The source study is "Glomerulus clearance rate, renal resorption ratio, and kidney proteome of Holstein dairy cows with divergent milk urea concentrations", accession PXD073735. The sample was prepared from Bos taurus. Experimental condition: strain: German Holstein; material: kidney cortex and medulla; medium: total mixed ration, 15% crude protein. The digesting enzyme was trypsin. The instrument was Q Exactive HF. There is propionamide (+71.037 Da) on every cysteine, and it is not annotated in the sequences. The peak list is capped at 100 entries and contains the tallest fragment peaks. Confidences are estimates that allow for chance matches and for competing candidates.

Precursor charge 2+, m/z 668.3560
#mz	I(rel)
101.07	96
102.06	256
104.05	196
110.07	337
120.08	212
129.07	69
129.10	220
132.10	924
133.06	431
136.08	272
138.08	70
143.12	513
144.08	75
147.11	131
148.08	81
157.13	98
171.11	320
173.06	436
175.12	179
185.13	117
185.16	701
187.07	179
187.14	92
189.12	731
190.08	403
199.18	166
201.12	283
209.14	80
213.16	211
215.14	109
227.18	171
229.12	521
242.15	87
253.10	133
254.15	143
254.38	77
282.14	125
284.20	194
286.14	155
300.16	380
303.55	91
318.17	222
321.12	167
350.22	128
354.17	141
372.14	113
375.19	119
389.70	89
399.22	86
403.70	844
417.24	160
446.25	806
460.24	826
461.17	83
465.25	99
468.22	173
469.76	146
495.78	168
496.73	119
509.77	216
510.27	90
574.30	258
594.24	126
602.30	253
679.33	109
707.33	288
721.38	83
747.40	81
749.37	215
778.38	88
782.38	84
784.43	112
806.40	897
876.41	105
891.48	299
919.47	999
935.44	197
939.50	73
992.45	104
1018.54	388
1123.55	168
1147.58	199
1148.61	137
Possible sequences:
  VIHDHFGIVEGL (99%)
Modifications: none; Chemical formula: C62H94N16O17; Calculated mass: 1334.6983 Da; Error: -0.6 ppm; Intensity explained: 59%; Measured neutral mass: 1334.697 Da; Order not fixed by the main ion series: V1-I2
Ion assignments: 132.10 (y1), 189.12 (y2), 318.17 (y3), 417.24 (y4), 1123.55 (y10), 213.16 (b2), 350.22 (b3), 465.25 (b4), 602.30 (b5), 749.37 (b6), 375.19 (b6^2), 806.40 (b7), 403.70 (b7^2), 919.47 (b8), 460.24 (b8^2), 1018.54 (b9), 509.77 (b9^2), 1147.58 (b10), 574.30 (b10^2), 171.11 (y2-H2O), 300.16 (y3-H2O), 399.22 (y4-H2O), 185.16 (a2), 721.38 (a6), 891.48 (a8), 187.07 (EG internal), 201.12 (VE-CO internal), 229.12 (VE internal), 253.10 (HD internal), 286.14 (VEG internal), 102.06 (imm. E), 110.07 (imm. H), 120.08 (imm. F)